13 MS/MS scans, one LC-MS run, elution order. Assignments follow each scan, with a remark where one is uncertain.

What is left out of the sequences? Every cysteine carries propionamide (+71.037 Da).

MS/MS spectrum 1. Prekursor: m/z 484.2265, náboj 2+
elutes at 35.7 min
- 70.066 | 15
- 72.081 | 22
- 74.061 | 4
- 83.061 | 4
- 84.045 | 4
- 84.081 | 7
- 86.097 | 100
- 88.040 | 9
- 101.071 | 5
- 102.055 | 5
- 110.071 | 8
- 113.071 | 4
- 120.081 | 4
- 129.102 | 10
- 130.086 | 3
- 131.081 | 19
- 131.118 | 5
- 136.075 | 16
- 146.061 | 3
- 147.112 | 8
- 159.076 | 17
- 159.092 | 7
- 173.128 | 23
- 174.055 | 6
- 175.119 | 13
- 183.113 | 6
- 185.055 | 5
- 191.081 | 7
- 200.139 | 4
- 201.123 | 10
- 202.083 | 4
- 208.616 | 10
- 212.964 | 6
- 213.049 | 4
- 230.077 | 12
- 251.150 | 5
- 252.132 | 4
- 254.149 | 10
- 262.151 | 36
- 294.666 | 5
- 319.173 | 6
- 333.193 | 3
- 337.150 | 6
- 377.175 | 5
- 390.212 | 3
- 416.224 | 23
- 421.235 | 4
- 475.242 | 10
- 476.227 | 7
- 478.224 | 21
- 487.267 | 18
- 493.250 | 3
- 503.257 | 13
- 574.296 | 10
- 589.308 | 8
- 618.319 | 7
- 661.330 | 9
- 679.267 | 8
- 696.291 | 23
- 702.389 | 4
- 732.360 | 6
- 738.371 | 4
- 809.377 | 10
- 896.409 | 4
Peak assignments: 74.061 is imm. T; 86.097 is imm. L/I; 88.040 is imm. D; 131.081 is a2; 159.076 is b2; 159.092 is imm. W; 173.128 is int. SL-28; 175.119 is y1; 183.113 is int. SL-18; 201.123 is int. SL; 254.149 is b3-18; 262.151 is y2; 377.175 is y3; 478.224 is y4; 679.267 is y5-17; 696.291 is y5; 809.377 is y6; 896.409 is y7
Proposed sequence: ASLW[Dioxidation]TDSR
Probability: 0.90
Also possible: none found
Modified residues: dioxidation on W4
Matched intensity: 49%
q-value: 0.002
Observed mass: 966.438 Da
Stretches of unproven order: none

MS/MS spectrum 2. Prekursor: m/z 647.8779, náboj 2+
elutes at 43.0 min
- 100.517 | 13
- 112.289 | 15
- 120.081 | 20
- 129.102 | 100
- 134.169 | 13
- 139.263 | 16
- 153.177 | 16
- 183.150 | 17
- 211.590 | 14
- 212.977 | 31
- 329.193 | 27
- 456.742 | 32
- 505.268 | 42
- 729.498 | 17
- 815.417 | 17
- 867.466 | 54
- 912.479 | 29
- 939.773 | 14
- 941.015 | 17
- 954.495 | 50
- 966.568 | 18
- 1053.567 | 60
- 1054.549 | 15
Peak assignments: 329.193 is y3; 867.466 is y8; 954.495 is y9; 966.568 is b9; 1053.567 is y10
Proposed sequence: KIVSPQEALPGR
Probability: 0.90
Also possible: none found
Modified residues: none
Matched intensity: 32%
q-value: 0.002
Observed mass: 1293.741 Da
Cleavage: one end was not made by the enzyme
Stretches of unproven order: K1-I2, P5-L9, P10-R12

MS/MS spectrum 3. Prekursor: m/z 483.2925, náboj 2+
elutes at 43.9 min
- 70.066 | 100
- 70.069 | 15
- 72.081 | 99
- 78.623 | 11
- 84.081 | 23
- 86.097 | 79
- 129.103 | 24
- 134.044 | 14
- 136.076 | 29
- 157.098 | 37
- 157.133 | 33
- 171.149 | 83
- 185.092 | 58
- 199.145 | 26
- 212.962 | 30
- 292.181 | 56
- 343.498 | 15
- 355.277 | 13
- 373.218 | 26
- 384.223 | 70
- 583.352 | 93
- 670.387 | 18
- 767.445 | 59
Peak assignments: 70.066 is imm. P; 72.081 is imm. V; 86.097 is imm. L/I; 157.098 is int. PS-28; 171.149 is a2; 185.092 is int. PS; 199.145 is b2; 292.181 is y5(2+); 373.218 is y3; 384.223 is y7(2+); 583.352 is y5; 670.387 is y6; 767.445 is y7
Proposed sequence: VVPSPLPTR
Probability: 0.98
Also possible: none found
Modified residues: none
Matched intensity: 80%
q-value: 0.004
Observed mass: 964.570 Da
Cleavage: one end was not made by the enzyme
Stretches of unproven order: P5-L6, P7-R9

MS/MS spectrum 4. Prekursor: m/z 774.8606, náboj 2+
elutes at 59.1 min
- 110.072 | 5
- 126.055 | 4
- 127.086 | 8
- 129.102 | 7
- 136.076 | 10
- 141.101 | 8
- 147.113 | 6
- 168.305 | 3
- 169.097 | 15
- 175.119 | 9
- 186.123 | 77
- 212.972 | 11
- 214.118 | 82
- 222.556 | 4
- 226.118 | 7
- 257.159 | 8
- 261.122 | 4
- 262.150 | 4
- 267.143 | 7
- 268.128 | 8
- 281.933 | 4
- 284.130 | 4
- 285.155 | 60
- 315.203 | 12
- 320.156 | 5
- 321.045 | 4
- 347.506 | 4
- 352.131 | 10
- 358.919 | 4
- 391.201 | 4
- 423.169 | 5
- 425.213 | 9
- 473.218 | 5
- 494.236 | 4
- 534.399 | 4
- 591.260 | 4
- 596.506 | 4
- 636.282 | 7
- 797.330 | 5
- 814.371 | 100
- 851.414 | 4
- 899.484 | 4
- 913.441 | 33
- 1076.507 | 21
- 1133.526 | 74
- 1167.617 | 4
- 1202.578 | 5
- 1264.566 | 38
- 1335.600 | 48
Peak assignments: 136.076 is imm. Y; 175.119 is y1; 186.123 is a2; 214.118 is b2; 257.159 is a3; 261.122 is int. PY; 262.150 is y2; 267.143 is b3-18; 268.128 is b3-17; 285.155 is b3; 352.131 is int. MGY; 423.169 is int. AMGY; 425.213 is y3; 473.218 is b5; 636.282 is b6; 814.371 is y6; 913.441 is y7; 1076.507 is y8; 1133.526 is y9; 1264.566 is y10; 1335.600 is y11
Proposed sequence: NVAMGYVPYEYSR
Probability: 0.99
Also possible: none found
Modified residues: none
Matched intensity: 80%
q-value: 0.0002
Observed mass: 1547.707 Da
Stretches of unproven order: N1-V2, P8-E10

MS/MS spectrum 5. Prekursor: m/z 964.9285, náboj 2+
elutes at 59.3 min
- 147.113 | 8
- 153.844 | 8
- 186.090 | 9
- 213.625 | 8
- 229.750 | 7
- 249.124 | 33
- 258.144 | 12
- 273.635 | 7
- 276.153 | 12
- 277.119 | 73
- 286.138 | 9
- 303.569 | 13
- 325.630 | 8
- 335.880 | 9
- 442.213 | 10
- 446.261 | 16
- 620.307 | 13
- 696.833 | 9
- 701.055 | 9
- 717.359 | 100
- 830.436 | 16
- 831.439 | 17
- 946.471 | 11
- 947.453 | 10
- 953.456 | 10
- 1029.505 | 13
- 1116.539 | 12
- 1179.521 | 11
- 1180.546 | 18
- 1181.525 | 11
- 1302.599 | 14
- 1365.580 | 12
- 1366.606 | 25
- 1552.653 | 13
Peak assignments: 147.113 is y1; 249.124 is a2; 258.144 is y2-18; 276.153 is y2; 277.119 is b2; 286.138 is int. EVG; 442.213 is int. LPCG; 446.261 is y4; 620.307 is y5; 717.359 is y6; 830.436 is y7; 831.439 is y7 isotope; 1179.521 is y10; 1365.580 is y12
Proposed sequence: FEVGEGESM[Oxidation]DLPCGLEK via the M+2 peak
Probability: 0.99
Also possible: none found
Modified residues: oxidation on M9
Matched intensity: 60%
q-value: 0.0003
Observed mass: 1927.842 Da (M+2 peak)
Stretches of unproven order: F1-E2, V3-E5, G6-E7, S8-D10, G14-L15

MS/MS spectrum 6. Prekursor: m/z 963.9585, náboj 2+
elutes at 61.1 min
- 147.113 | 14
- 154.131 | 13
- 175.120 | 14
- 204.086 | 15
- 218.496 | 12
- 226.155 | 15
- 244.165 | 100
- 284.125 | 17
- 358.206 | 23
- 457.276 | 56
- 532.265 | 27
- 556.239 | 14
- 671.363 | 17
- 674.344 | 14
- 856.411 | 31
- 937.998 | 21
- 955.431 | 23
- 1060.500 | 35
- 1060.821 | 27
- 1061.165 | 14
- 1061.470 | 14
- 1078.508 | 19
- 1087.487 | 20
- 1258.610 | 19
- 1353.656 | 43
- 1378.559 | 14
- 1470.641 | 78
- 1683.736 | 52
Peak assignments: 147.113 is y1; 226.155 is y2-18; 244.165 is y2; 358.206 is y3; 457.276 is y4; 556.239 is b6-18; 671.363 is y6; 856.411 is y16(2+); 955.431 is parent-17(2+); 1353.656 is y12; 1470.641 is b14; 1683.736 is b16
Proposed sequence: NTGTEAPDYLATVDVNPK + a sodium ion in place of a proton (+21.982 Da) (site open)
Probability: 0.40
Also possible: other, 0.60
Observed mass: 1925.902 Da

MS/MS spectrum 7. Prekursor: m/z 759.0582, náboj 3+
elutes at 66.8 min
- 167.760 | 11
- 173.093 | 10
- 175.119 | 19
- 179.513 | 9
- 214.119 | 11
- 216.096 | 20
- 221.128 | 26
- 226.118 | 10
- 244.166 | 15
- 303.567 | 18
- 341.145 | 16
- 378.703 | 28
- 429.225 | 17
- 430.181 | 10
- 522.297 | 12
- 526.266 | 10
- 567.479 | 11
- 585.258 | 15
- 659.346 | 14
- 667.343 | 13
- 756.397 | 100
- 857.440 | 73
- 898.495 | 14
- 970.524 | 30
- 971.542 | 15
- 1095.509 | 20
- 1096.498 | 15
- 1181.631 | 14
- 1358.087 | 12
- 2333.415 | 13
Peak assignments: 175.119 is y1; 214.119 is b2; 226.118 is int. QP; 341.145 is int. DQP; 378.703 is y6(2+); 429.225 is y7(2+); 585.258 is b6; 659.346 is y5; 756.397 is y6; 857.440 is y7; 970.524 is y8; 1095.509 is b12
Proposed sequence: VNAGDQPGADLGPLITPQAK[Formyl]ER
Probability: 0.40
Also possible: other, 0.60
Observed mass: 2274.153 Da

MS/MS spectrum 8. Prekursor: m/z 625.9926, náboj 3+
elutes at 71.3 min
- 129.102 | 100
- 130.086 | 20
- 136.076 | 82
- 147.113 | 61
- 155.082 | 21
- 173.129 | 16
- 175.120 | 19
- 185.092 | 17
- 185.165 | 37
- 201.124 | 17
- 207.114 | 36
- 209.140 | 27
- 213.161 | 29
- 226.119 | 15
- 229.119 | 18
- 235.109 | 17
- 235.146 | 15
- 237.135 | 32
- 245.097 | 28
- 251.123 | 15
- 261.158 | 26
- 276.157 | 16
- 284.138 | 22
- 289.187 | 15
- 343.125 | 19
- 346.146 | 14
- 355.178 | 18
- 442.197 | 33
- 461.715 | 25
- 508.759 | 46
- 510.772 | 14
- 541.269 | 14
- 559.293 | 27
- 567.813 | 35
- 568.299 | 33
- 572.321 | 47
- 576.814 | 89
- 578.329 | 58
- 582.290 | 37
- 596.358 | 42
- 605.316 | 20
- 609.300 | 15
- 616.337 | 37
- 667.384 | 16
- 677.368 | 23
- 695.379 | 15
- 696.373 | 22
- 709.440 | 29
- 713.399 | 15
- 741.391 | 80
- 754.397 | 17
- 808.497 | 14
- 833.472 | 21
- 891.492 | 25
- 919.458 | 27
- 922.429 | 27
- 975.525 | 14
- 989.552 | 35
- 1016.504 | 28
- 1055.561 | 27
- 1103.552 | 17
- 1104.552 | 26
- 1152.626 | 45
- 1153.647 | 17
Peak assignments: 129.102 is y1-18; 130.086 is y1-17; 136.076 is imm. Y; 147.113 is y1; 201.124 is y2-17; 209.140 is a2; 237.135 is b2; 289.187 is y3; 346.146 is int. PM[Oxidation]T; 559.293 is y10-18(2+); 568.299 is y10(2+); 578.329 is b5; 677.368 is y6; 713.399 is a6; 741.391 is b6; 891.492 is y8
Proposed sequence: HVLVEYPM[Oxidation]TLSW[Oxidation]VAAK
Probability: 0.35
Also possible: other, 0.65
Observed mass: 1874.956 Da

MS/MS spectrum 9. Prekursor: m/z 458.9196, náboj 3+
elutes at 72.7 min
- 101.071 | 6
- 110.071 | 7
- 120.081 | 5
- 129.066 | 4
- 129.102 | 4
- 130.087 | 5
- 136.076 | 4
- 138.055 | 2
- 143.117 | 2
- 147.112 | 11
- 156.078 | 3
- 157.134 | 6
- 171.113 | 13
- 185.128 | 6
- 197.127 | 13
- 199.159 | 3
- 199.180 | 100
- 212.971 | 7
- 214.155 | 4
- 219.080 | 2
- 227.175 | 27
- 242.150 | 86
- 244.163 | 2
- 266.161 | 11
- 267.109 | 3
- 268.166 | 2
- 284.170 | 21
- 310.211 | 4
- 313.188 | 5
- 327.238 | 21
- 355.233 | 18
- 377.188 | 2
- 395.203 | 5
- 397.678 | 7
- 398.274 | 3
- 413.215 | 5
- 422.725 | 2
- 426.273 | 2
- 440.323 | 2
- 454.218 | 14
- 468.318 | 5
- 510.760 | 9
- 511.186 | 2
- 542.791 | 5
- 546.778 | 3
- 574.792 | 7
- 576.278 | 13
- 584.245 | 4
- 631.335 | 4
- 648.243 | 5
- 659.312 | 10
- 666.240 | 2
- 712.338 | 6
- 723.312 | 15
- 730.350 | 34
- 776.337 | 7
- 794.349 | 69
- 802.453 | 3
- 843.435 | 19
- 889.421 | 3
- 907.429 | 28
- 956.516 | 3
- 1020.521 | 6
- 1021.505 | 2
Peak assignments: 101.071 is int. GA-28; 110.071 is imm. H; 129.066 is int. GA; 129.102 is y1-18; 130.087 is y1-17; 136.076 is imm. Y; 143.117 is int. LG-28; 147.112 is y1; 157.134 is int. AL-28; 171.113 is int. LG; 185.128 is int. AL; 199.180 is a2; 219.080 is int. AM[Oxidation]; 227.175 is b2; 242.150 is int. LGA; 266.161 is y2-18; 267.109 is int. EH; 284.170 is y2; 327.238 is a4; 355.233 is b4; 395.203 is y3-18; 397.678 is y6(2+); 413.215 is y3; 440.323 is a5; 454.218 is y7(2+); 468.318 is b5; 510.760 is y8(2+); 511.186 is int. AM[Oxidation]YE; 542.791 is y10-64(2+); 574.792 is y10(2+); 576.278 is y4; 631.335 is y11(2+); 659.312 is y5-64; 723.312 is y5; 730.350 is y6-64; 776.337 is y6-18; 794.349 is y6; 843.435 is y7-64; 889.421 is y7-18; 907.429 is y7; 956.516 is y8-64; 1020.521 is y8
Proposed sequence: ILGALIAM[Oxidation]YEHK
Probability: 0.99
Also possible: none found
Modified residues: oxidation on M8
Matched intensity: 88%
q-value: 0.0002
Observed mass: 1373.737 Da
Cleavage: one end was not made by the enzyme
Stretches of unproven order: G3-A4

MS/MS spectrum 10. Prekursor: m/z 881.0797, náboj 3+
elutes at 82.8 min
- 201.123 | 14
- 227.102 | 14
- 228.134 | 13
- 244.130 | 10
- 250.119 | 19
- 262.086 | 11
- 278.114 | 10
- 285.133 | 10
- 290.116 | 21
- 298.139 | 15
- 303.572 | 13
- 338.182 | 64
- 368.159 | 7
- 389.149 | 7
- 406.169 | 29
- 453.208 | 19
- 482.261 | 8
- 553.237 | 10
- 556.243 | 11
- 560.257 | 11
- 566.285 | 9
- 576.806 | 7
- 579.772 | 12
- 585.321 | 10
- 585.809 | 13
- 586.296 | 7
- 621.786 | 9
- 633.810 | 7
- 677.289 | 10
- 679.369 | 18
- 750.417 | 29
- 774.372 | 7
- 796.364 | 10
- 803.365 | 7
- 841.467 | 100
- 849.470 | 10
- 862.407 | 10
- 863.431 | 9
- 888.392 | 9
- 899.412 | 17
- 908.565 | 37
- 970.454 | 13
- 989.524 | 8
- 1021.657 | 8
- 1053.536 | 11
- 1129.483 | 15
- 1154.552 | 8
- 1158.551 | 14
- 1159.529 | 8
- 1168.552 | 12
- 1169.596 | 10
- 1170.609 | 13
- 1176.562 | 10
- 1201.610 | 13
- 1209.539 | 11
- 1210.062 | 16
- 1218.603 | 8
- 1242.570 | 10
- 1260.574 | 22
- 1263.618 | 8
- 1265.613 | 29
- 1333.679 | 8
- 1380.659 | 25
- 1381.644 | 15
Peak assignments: 285.133 is b2; 298.139 is int. PEA; 482.261 is int. PEALA; 560.257 is b4; 621.786 is b11-18(2+); 862.407 is b16-18(2+); 888.392 is b7; 899.412 is y8; 970.454 is y9; 1129.483 is b10-18; 1154.552 is y11; 1159.529 is b21-17(2+); 1209.539 is b22-18(2+); 1210.062 is b22-17(2+); 1242.570 is b11-18; 1260.574 is b11; 1265.613 is y12-18; 1380.659 is y13
Proposed sequence: FHFQGPCGTTLPEALAPHETETVS via the M+1 peak
Probability: 0.90
Also possible: none found
Modified residues: only the fixed ones
Matched intensity: 26%
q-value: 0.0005
Observed mass: 2640.217 Da (M+1 peak)
Stretches of unproven order: F1-H2, F3-Q4, G5-C7, G8-L11, P12-E13, A14-L15, P17-S24

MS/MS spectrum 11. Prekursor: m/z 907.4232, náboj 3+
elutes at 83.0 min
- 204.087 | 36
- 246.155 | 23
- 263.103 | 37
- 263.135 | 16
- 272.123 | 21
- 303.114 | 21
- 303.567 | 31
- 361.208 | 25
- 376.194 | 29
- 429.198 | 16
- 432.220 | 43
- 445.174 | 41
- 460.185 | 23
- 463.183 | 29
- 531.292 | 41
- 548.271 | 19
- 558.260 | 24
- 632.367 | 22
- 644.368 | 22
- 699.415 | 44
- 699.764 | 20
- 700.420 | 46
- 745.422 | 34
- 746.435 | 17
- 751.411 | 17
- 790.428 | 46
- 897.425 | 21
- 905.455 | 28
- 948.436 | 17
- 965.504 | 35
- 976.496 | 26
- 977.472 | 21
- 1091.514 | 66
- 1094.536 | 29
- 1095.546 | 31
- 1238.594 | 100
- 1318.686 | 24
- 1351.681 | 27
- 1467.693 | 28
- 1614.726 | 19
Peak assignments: 246.155 is y2; 432.220 is y4; 531.292 is y5; 644.368 is y6; 745.422 is y7; 965.504 is y9; 1094.536 is y10; 1095.546 is y10 isotope
Proposed sequence: EIWGTDVVEYECQEGYTLVGEAR via the M+3 peak
Probability: 0.90
Also possible: none found
Modified residues: only the fixed ones
Matched intensity: 21%
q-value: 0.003
Observed mass: 2719.248 Da (M+3 peak)
Stretches of unproven order: E1-Q13, G15-Y16, G20-E21, A22-R23

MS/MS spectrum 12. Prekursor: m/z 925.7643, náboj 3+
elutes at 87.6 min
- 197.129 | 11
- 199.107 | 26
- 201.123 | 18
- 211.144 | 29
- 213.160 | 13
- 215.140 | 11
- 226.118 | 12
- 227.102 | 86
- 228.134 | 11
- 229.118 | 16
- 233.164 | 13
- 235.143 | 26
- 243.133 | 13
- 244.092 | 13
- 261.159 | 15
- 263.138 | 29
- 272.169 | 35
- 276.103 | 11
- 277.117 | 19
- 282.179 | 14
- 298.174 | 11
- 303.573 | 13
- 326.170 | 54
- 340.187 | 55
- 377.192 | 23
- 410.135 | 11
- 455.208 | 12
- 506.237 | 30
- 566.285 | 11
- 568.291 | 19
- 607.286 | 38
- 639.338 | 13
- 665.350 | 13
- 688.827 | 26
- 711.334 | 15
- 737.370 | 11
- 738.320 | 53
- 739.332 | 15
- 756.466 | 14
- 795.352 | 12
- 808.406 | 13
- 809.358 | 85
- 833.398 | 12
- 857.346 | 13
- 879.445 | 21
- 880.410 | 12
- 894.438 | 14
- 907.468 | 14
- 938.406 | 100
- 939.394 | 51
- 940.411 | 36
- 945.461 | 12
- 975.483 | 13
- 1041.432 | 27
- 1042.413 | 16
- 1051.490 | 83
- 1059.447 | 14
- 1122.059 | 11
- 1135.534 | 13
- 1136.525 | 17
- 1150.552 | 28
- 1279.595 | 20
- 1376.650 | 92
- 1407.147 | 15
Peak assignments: 199.107 is int. TP; 201.123 is int. EV-28; 211.144 is int. PL; 213.160 is int. VI; 215.140 is int. LE-28; 227.102 is int. EP; 229.118 is int. EV; 235.143 is a2; 243.133 is int. LE; 263.138 is b2; 326.170 is int. PEV; 340.187 is int. PLE; 377.192 is y3; 410.135 is int. YMD; 506.237 is y4; 607.286 is y5; 665.350 is int. PLEPEV; 688.827 is y12(2+); 738.320 is y6; 809.358 is y7; 857.346 is b7; 938.406 is y8; 1041.432 is b9-18; 1042.413 is b9-17; 1051.490 is y9; 1059.447 is b9; 1150.552 is y10; 1279.595 is y11; 1376.650 is y12
Proposed sequence: VYMDYNATTPLEPEVIEAMTEAMR via the M+1 peak
Probability: 0.99
Also possible: none found
Modified residues: none
Matched intensity: 65%
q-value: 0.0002
Observed mass: 2774.271 Da (M+1 peak)
Stretches of unproven order: V1-Y2, M3-A7, P10-E12, A22-R24

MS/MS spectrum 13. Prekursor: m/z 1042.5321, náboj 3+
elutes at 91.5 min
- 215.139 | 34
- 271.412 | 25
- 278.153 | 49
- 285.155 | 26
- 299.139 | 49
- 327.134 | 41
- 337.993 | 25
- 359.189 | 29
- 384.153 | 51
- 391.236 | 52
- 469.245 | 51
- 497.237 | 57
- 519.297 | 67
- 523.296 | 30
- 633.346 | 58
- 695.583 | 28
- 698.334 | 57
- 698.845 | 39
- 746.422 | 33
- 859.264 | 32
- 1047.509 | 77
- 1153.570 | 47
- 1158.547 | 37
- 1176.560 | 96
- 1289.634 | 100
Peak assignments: 215.139 is int. IT; 278.153 is y2; 285.155 is int. NGL; 299.139 is a2; 327.134 is b2; 384.153 is b3; 391.236 is y3; 469.245 is a4; 497.237 is b4; 519.297 is y5; 633.346 is y6; 746.422 is y7; 1047.509 is y10; 1153.570 is b10; 1158.547 is y11-18; 1176.560 is y11; 1289.634 is y12
Proposed sequence: YYGILDPSMIANGLITLIEDDALNGAIMK via the M+1 peak
Probability: 0.45
Also possible: YYGILDPSMIAN[Deamidated]GLITLIEDDALNGAIMK, 0.45
Observed mass: 3124.574 Da (M+1 peak)

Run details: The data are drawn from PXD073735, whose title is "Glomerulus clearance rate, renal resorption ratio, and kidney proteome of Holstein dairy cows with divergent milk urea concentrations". organism=Bos taurus. Experimental condition: strain: German Holstein; material: kidney cortex and medulla; medium: total mixed ration, 15% crude protein. The protease used was trypsin. Acquisition was done on Q Exactive HF.